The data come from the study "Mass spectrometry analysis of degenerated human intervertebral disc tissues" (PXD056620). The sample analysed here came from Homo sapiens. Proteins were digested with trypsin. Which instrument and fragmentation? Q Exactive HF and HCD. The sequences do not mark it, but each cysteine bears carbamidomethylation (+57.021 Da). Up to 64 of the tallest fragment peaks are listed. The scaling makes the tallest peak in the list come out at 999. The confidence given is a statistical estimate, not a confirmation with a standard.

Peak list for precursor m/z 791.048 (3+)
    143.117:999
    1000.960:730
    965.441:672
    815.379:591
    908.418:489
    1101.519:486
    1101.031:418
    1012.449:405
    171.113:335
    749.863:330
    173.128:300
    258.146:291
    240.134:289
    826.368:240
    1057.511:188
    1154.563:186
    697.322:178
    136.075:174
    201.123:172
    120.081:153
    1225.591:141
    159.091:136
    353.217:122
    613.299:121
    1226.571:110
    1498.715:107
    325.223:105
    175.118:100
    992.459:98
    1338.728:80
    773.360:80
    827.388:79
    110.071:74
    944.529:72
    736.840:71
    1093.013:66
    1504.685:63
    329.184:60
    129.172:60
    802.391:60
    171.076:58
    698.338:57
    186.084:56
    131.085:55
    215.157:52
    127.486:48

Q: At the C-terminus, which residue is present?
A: R, that is, arginine.

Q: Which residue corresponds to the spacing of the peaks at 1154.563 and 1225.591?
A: Gap of 71.028 observed, consistent with residue mass 71.037 for alanine (A).

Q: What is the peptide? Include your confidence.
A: GISLANWMCLAK(me)WESGYNTR
Reliability: fairly confident

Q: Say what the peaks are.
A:
| m/z | ion |
|---|---|
| 175.118 | y1+ |
| 697.322 | y6+ |
| 826.368 | y7+ |
| 1012.449 | y8+ |
| 1154.563 | y9+ |
| 1225.591 | y10+ |
| 613.299 | y10++ |
| 1498.715 | y12+ |
| 749.863 | y12++ |
| 815.379 | y13++ |
| 908.418 | y14++ |
| 965.441 | y15++ |
| 1000.960 | y16++ |
| 1057.511 | y17++ |
| 1101.031 | y18++ |
| 171.113 | b2+ |
| 258.146 | b3+ |
| 992.459 | y16-NH3++ |
| 240.134 | b3-H2O+ |
| 353.217 | b4-H2O+ |
| 143.117 | a2+ |
| 173.128 | int(IS-CO) |
| 201.123 | int(IS) |
| 136.075 | imm(Y) |
| 159.091 | imm(W) |

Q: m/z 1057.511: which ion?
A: The peak at m/z 1057.511 is the ion y17++, which here means the last 17 residues (LANWMCLAKWESGYNTR), charge 2+.

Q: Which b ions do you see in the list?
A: b2 and b3.